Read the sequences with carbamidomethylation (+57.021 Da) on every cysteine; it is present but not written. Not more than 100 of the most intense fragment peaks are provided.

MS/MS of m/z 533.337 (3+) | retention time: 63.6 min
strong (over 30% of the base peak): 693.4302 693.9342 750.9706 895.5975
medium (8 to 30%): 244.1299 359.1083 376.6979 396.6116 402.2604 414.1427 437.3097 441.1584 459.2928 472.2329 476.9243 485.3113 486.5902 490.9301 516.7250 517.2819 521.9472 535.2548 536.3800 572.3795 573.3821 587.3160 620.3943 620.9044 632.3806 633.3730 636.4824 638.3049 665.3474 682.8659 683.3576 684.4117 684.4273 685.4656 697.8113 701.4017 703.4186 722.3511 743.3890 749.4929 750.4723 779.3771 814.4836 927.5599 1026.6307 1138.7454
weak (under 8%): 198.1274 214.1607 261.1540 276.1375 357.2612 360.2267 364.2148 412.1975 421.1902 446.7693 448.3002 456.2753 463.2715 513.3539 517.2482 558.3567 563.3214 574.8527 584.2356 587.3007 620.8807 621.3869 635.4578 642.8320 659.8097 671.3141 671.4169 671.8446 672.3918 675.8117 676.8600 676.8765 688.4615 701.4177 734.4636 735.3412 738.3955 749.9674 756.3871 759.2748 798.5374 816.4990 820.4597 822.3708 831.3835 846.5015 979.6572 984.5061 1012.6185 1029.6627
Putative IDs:
1. VLFTNKPLLIVVNK, probability 0.99
Mods: none; Molecular formula: C77H132N18O18; Theoretical neutral mass: 1596.9967 Da; Share of listed intensity explained: 38%; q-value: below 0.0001; Measured neutral mass: 1596.989 Da; Order taken from the database: T4-K6, N13-K14
Interpreted peaks: y2-NH3 = 244.1299, y2 = 261.1540, b3 = 360.2267, PLLI internal = 437.3097, y8^2+ = 448.3002, y4 = 459.2928, PLLIV internal = 536.3800, y5 = 572.3795, y12-H2O^2+ = 684.4273, y6 = 685.4656, y12^2+ = 693.4302, y12^2+ isotope = 693.9342, b6 = 703.4186, y13^2+ = 749.9674, y13^2+ isotope = 750.4723, y7 = 798.5374, y8 = 895.5975, b9 = 1026.6307

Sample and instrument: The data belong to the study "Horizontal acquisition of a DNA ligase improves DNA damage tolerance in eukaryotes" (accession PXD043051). The sample is from Adineta vaga. Conditions of this sample: material: whole animal soluble protein extract. Proteins were proteolysed with trypsin. The instrument was timsTOF Pro.